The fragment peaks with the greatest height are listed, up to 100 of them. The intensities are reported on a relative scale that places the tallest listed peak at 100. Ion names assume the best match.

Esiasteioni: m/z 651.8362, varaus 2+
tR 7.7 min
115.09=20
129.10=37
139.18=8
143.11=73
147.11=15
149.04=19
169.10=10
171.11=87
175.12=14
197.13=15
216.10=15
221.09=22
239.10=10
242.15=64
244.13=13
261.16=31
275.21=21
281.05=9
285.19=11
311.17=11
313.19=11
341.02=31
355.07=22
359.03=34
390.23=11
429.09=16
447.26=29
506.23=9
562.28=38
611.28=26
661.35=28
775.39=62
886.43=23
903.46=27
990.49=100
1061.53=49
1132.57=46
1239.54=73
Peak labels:
y1-H2O	129.10
y1	147.11
b2	171.11
SQ internal	216.10
b3	242.15
y2-NH3	244.13
y2	261.16
a4	285.19
b4	313.19
y4	447.26
y5	562.28
y6	661.35
y7	775.39
y8-NH3	886.43
y8	903.46
y9	990.49
y10	1061.53
y11	1132.57
Candidate peptides:
#1 VAAASQNVDSVNK (firm, 99%)
Monoisotopic mass: 1301.6575 Da; Error: +0.2 ppm; Matched intensity: 60%; Protein: Zona pellucida sperm-binding protein 3 (ZP3, A0AAD8FS04); Protein positions: 367-379; Measured neutral mass: 1301.658 Da; Residues the ladder does not order: V1-A2, S10-V11

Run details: Sample from Acipenser baerii. The peptides come from proteins digested with trypsin. The measurements were made on Orbitrap Exploris 480.